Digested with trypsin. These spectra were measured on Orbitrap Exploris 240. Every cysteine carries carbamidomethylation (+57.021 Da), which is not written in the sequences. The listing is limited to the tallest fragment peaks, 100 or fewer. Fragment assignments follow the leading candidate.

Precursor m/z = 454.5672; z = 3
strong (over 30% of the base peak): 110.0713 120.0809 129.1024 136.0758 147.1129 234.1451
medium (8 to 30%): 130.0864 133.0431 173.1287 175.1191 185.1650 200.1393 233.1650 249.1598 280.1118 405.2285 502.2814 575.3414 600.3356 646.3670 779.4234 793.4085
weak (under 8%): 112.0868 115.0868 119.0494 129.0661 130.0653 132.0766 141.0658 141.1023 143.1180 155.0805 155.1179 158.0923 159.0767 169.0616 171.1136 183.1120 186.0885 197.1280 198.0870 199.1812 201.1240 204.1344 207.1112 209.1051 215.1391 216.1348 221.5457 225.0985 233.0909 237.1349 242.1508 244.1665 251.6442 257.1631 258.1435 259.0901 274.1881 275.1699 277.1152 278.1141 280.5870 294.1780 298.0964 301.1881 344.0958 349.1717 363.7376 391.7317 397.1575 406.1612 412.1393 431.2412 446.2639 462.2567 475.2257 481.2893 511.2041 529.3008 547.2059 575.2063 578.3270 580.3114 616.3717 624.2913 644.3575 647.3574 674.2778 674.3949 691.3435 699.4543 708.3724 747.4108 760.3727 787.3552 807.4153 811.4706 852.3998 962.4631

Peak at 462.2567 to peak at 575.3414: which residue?
Gap of 113.0847 observed, consistent with residue mass 113.0841 for leucine or isoleucine (L/I).

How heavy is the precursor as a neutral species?
1360.680 Da; that is (m/z − 1.00728) times 3.

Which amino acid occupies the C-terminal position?
Lysine, written K.

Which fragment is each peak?
ion	m/z
H immonium	110.07
y1-H2O	129.10
y1-NH3	130.09
C(cam) immonium	133.04
Y immonium	136.08
y1	147.11
y2-H2O	216.13
y2	234.15
a2	249.16
y3	349.17
internal NCH	412.14
y4	462.26
internal YNCH	575.21
y5	575.34
b6	787.36
y7	811.47

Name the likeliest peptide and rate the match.
IYNCHVLLDSK, probability 0.99

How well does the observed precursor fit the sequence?
The computed m/z is 454.5676; the error is therefore -0.8 ppm.

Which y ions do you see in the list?
y1, y2, y3, y4, y5 and y7.